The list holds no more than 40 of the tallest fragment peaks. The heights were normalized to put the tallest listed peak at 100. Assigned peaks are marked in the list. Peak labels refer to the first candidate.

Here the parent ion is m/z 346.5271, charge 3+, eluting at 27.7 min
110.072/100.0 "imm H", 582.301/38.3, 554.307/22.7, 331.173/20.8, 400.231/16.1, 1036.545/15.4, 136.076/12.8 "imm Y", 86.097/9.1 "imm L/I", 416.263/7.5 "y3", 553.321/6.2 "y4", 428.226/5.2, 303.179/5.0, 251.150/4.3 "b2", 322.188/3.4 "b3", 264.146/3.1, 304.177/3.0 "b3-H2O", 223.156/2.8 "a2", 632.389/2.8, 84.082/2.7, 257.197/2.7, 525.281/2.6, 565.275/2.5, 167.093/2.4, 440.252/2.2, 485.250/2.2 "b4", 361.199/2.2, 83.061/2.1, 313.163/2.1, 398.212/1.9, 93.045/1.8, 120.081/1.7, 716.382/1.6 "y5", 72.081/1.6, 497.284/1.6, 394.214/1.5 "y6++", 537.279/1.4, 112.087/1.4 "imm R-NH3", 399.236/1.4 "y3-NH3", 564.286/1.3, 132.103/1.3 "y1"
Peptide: HLAYHQRL (99%)
Modified residues: none
Molecular formula: C47H72N16O11
Explained intensity: 49%
Source protein: Zinc finger protein 445 (ZNF445, P59923)
Species: Homo sapiens
Stretches of unproven order: H1-L2, Q6-R7

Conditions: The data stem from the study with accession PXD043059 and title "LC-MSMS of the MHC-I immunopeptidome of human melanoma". Taxon: Homo sapiens. Experimental condition: extract: MHC class I immunoprecipitated peptides. Was there a digestion step? No, the peptides were measured without protease treatment. Instrument for these spectra: orbitrap.